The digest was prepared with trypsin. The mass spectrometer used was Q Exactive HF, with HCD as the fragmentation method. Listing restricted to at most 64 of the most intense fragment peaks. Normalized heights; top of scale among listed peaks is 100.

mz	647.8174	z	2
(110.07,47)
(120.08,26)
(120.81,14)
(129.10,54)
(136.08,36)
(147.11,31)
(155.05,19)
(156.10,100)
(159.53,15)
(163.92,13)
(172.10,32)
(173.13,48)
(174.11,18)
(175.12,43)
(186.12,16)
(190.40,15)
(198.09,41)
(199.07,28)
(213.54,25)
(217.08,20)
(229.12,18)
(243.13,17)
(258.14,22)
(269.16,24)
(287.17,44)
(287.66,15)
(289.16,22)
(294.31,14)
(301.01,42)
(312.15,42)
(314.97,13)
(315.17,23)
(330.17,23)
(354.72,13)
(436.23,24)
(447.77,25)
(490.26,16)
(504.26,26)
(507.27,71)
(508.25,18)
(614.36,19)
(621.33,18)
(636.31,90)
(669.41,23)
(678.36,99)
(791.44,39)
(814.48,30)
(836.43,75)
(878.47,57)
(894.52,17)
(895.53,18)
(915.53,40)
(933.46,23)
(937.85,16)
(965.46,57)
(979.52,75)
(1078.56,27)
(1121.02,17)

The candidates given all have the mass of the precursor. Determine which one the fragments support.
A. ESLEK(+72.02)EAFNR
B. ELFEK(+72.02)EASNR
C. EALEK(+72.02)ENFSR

Final answer: A, ESLEK(+72.02)EAFNR. A count of matched b and y ions gives 10 for A, 3 for B and 1 for C.

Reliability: 90%
Matched peaks:
ion	m/z
immonium F	120.08
y1	175.12
b2-H2O	199.07
b2	217.08
y2	289.16
b3-H2O	312.15
b3	330.17
y3	436.23
y4	507.27
y5	636.31
y6	836.43
y7	965.46
y8	1078.56